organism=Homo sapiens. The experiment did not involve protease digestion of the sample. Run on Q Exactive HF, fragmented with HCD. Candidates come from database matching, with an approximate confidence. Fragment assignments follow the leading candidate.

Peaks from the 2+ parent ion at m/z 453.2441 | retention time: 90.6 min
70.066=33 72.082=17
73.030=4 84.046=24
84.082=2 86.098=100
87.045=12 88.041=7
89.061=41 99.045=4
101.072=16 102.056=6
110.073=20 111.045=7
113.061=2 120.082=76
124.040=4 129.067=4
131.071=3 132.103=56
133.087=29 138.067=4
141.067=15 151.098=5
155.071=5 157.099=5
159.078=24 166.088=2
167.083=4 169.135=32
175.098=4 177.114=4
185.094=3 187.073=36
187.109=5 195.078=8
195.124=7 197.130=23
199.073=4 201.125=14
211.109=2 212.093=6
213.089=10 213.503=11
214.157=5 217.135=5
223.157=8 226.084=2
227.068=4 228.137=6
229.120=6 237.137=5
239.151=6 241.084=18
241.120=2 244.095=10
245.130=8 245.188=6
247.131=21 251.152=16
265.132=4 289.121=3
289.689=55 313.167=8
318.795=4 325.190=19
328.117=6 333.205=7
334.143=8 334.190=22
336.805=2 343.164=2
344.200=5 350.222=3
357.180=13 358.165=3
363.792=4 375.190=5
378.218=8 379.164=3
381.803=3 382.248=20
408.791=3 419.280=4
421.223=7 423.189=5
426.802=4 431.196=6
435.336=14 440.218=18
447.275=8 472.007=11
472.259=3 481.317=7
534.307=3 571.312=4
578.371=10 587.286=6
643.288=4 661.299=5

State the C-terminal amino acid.
That is leucine or isoleucine (L/I).

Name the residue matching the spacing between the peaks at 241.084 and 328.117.
Gap 87.033: serine (S), residue mass 87.032.

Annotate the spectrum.
y1 +L (132.103), y2 +I (245.188), y3 +H (382.248), y4 +V (481.317), y5 +P (578.371), y5 2+ (289.689), y6 2+ +S (333.205), b2 +(pyro)-QE (241.084), b3 +S (328.117), b6 +PVH (661.299), b6-H2O (643.288), a1 (84.046), a2 (213.089), internal PVH (334.190), internal VHI (350.222), internal SPVH (421.223), internal PVHI (447.275), P immonium (70.066), V immonium (72.082), L/I immonium (86.098), Q immonium (101.072), E immonium (102.056), H immonium (110.073)

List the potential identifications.
(pyro)-QESPVHIL, 0.99

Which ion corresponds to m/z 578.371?
The peak at m/z 578.371 is the ion y5, which here means the last 5 residues (PVHIL), charge 1+.

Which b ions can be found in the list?
b2, b3 and b6.